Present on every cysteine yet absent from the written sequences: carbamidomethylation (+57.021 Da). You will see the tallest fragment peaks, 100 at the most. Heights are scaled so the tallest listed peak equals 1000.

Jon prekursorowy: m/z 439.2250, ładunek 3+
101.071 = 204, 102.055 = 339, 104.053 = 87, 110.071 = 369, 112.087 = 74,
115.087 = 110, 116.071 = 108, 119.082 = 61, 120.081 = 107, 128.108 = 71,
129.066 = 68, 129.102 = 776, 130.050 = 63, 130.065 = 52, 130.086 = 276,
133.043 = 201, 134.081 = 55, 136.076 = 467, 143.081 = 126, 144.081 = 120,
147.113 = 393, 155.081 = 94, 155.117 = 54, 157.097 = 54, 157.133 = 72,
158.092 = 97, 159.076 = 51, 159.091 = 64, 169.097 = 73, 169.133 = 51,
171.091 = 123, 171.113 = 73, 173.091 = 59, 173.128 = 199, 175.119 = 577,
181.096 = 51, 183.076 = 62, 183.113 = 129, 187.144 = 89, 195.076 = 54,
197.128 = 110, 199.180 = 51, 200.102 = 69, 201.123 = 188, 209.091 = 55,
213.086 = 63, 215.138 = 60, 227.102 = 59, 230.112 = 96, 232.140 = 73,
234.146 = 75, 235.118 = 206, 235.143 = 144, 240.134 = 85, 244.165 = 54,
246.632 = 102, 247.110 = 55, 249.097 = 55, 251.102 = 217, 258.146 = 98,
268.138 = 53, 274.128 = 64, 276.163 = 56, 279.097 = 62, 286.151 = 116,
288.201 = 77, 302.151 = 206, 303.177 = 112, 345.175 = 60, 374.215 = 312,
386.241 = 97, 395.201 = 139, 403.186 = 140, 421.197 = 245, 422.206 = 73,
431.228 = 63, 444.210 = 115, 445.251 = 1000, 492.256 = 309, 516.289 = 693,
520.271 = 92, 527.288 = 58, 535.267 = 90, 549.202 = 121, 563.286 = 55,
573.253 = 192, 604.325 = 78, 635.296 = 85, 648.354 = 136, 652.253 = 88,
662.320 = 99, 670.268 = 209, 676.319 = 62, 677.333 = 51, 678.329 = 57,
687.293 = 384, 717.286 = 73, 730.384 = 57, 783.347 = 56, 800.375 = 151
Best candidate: KEDAENLAAAQR, firm, 99%
PTMs: none; Formula: C53H90N18O21; Theoretical neutral mass: 1314.6528 Da; Mass error: +0.3 ppm; Share of listed intensity explained: 34%; Bonds covered: 9 of 11; Taxon: Mus musculus; Observed mass: 1314.653 Da
Annotated peaks:
m/z 175.12: y1
m/z 303.18: y2
m/z 374.22: y3
m/z 445.25: y4
m/z 516.29: y5
m/z 258.15: b2
m/z 444.21: b4
m/z 573.25: b5
m/z 687.29: b6
m/z 800.38: b7
m/z 158.09: y1-NH3
m/z 286.15: y2-NH3
m/z 240.13: b2-H2O
m/z 670.27: b6-NH3
m/z 783.35: b7-NH3
m/z 345.18: a3
m/z 101.07: immonium Q
m/z 102.06: immonium E
m/z 112.09: immonium R-NH3

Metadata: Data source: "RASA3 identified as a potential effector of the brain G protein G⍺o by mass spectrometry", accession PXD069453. Origin (species): Mus musculus. Experimental condition: material: whole brain lysate immunoprecipitate; treatment: anti-Gαo IP, GTPγS; dose: 100 µM nucleotide; extract: gel plug in-gel tryptic digest. The proteins underwent trypsin digestion. The instrument in this experiment was Q Exactive Plus.